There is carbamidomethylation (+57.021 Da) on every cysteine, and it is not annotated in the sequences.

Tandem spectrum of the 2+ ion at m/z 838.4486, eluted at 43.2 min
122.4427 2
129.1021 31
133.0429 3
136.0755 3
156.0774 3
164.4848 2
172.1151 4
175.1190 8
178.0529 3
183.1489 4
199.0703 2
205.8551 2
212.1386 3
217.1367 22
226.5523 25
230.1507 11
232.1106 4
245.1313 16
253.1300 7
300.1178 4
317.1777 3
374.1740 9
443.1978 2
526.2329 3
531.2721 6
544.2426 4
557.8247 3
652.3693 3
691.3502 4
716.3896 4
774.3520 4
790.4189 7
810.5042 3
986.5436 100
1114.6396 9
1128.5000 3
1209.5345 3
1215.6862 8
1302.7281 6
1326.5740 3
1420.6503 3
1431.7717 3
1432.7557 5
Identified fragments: y1 +R at 175.12 | y6 at 691.35 | y7 +V at 790.42 | y9 +PV at 986.54 | y10 +K at 1114.64 | y10^2 at 557.82 | y11 +T at 1215.69 | y12 +S at 1302.73 | y13 +E at 1431.77 | y13^2 at 716.39 | b2 +MI at 245.13 | b3 +E at 374.17 | b4-H2O at 443.20 | b5-H2O at 544.24 | a2 at 217.14 | TK-H2O internal at 212.14 | TK internal at 230.15 | imm C(cam) at 133.04
Proposed peptide: MIESTKPVVSVCAVR [99%]
Molecular formula: C71H126N20O22S2
Theoretical neutral mass: 1674.8797 Da
Intensity explained: 63%
Backbone bonds with an ion: 8 of 14
Protein match: GTPase (Ferpe_0985, H9UC52)
Location: 117-131
Taxon: Fervidobacterium pennivorans
Neutral mass: 1674.883 Da
Order not fixed by the main ion series: M1-I2, P7-V8, S10-V14

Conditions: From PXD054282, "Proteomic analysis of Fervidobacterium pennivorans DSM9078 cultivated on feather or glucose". Organism(s): Fervidobacterium pennivorans DSM 9078. Conditions of this sample: strain: DSM 9078; genome: CP003260. The protease used was trypsin. Mass spectrometer used: Orbitrap Exploris 480.